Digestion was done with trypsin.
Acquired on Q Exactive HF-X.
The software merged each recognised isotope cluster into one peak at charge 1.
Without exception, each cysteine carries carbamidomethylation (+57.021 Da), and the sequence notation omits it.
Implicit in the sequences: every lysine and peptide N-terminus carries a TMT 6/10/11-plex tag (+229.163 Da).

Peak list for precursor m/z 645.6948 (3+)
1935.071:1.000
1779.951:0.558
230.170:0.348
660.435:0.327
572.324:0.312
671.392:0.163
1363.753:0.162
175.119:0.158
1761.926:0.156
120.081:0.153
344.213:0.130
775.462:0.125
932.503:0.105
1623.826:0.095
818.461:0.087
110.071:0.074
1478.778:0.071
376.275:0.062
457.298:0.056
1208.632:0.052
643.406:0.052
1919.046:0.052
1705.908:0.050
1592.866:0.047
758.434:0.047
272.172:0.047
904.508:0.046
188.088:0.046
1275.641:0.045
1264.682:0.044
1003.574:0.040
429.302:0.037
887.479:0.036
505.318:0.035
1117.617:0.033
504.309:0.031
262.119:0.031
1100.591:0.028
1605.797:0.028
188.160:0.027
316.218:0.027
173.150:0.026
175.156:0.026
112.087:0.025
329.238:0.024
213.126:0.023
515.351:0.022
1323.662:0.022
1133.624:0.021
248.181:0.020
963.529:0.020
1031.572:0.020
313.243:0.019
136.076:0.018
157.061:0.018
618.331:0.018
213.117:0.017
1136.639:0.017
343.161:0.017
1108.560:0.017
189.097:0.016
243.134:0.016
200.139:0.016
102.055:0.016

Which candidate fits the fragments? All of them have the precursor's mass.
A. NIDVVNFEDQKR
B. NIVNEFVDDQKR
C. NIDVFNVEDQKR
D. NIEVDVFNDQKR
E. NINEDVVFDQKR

Best fit: C

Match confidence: almost certain, 99%
Marked peaks: immonium E 102.055, immonium R-NH3 112.087, immonium F 120.081, y1+ 175.119, tag ion 230.170, int. FN 262.119, a1+ 316.218, int. NVE 343.161, b1+ 344.213, a2+ 429.302, b2+ 457.298, y2-NH3+ 515.351, b3+ 572.324, y3-NH3+ 643.406, y3+ 660.435, b4+ 671.392, y4-NH3+ 758.434, y4+ 775.462, b5+ 818.461, y5-NH3+ 887.479, y5+ 904.508, b6+ 932.503, y6+ 1003.574, b7+ 1031.572, y7-NH3+ 1100.591, y7+ 1117.617, y8+ 1264.682, b9+ 1275.641, y9+ 1363.753, y10+ 1478.778, precursor+ 1935.071